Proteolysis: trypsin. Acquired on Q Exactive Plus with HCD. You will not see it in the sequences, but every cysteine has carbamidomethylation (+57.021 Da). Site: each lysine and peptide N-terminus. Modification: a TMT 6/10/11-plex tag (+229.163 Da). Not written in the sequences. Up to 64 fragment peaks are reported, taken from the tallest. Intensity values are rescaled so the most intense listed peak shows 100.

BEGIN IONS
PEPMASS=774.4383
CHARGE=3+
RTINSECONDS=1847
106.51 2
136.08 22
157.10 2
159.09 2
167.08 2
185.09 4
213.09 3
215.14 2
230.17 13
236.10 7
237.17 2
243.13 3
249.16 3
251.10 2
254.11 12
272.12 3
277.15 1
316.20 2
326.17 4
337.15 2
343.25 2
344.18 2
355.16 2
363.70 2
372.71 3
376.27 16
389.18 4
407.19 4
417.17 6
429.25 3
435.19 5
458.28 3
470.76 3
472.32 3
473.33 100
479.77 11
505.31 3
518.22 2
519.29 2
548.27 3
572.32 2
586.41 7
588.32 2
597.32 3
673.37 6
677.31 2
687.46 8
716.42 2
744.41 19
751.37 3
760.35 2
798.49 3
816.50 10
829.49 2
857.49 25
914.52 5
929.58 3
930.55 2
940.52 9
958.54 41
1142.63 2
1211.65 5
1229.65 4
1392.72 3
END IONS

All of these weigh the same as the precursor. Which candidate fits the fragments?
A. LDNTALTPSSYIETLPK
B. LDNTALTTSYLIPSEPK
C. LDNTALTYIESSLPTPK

Best fit: A

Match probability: 99%
Annotated peaks: 376.27 (y1+) | 473.33 (y2+) | 237.17 (y2++) | 586.41 (y3+) | 687.46 (y4+) | 816.50 (y5+) | 929.58 (y6+) | 343.25 (b1+) | 458.28 (b2+) | 572.32 (b3+) | 673.37 (b4+) | 744.41 (b5+) | 857.49 (b6+) | 958.54 (b7+) | 1142.63 (b9+) | 1229.65 (b10+) | 1392.72 (b11+) | 798.49 (y5-H2O+) | 940.52 (b7-H2O+) | 1211.65 (b10-H2O+) | 716.42 (a5+) | 829.49 (a6+) | 157.10 (int(PS-CO)) | 167.08 (int(PS-H2O)) | 185.09 (int(PS)) | 215.14 (int(LT)) | 243.13 (int(IE)) | 249.16 (int(YI-CO)) | 251.10 (int(SY)) | 254.11 (int(PSS-H2O)) | 272.12 (int(PSS)) | 277.15 (int(YI)) | 326.17 (int(IET-H2O)) | 344.18 (int(IET)) | 435.19 (int(PSSY)) | 548.27 (int(PSSYI)) | 677.31 (int(PSSYIE)) | 136.08 (Imm-Y) | 230.17 (cleaved tag)